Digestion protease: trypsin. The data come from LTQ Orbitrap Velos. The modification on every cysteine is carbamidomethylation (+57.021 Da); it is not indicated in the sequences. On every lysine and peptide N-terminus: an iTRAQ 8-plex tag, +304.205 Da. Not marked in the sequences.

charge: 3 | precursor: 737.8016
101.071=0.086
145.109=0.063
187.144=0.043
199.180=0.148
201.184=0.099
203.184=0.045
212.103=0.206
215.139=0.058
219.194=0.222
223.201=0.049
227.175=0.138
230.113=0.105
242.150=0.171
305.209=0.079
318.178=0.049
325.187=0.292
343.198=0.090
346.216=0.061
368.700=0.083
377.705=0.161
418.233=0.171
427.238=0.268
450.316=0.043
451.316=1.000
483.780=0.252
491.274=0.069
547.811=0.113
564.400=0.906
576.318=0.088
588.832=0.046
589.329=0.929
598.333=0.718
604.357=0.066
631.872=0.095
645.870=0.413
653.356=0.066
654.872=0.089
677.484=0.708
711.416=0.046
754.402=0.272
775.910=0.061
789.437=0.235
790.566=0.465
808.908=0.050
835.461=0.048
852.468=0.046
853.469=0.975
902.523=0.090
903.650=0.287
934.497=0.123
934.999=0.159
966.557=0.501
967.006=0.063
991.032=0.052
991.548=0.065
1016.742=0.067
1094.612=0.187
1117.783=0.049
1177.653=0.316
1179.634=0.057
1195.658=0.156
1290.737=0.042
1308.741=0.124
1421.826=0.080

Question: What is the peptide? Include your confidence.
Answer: FSNTVLQTLLILLK [99%]

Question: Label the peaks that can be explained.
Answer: 451.32: y1; 564.40: y2; 677.48: y3; 790.57: y4; 903.65: y5; 1016.74: y6; 1117.78: y7; 653.36: b3; 754.40: b4; 853.47: b5; 966.56: b6; 1094.61: b7; 1195.66: b8; 1308.74: b9; 1421.83: b10; 835.46: b5-H2O; 1177.65: b8-H2O; 1290.74: b9-H2O; 187.14: int(TL-CO); 199.18: int(LL-CO); 212.10: int(QT-H2O); 215.14: int(TL); 227.18: int(LL); 230.11: int(QT); 242.15: int(LQ); 325.19: int(LQT-H2O); 343.20: int(LQT); 101.07: imm Q; 305.21: cleaved tag

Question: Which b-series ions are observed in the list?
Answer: b3, b4, b5, b6, b7, b8, b9 and b10.